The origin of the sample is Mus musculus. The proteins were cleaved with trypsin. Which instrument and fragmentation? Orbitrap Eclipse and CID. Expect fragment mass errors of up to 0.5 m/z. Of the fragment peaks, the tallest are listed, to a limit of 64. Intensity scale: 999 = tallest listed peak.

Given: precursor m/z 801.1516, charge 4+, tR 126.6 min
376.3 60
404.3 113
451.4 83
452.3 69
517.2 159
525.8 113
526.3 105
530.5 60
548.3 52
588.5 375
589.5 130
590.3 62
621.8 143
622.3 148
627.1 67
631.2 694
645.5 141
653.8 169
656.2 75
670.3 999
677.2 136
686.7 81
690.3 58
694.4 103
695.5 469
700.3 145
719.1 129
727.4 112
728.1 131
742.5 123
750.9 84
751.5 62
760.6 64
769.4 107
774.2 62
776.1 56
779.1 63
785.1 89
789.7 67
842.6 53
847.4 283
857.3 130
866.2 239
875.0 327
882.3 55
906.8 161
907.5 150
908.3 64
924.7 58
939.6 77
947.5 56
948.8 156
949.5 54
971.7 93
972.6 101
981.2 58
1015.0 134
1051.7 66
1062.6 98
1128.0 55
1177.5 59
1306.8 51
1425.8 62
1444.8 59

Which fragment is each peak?
376.3 a(1)
404.3 b(1)
451.4 y(1)
525.8 y(7) 2+
588.5 b(3)
589.5 b(3) M+1
631.2 y(9) 2+
694.4 y(3)-H2O
695.5 y(10) 2+
727.4 b(10) 2+
769.4 y(4)
776.1 b(11)-H2O 2+
785.1 b(11) 2+
842.6 b(12) 2+
866.2 y(13)-H2O 2+
875.0 y(13) 2+
906.8 b(13) 2+
939.6 y(14)-H2O 2+
947.5 b(6)
948.8 y(14) 2+
971.7 b(14) 2+
1062.6 b(7)
1128.0 y(17) 2+
1177.5 b(8)
1306.8 b(9)
1425.8 a(10)

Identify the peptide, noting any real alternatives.
[+304.2071]-VLAPDFDDEFDDEEPLPAIGTC[+57.0215]K[+304.2071], 0.99

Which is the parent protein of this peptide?
Formin-binding protein 1 (Fnbp1, Q80TY0), residues 533 to 555.

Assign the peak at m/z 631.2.
Peak at m/z 631.2, assigned y(9) 2+: the last 9 residues (PLPAIGTCK), charge 2+.

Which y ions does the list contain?
y1, y4, y7, y9, y10, y13, y14 and y17.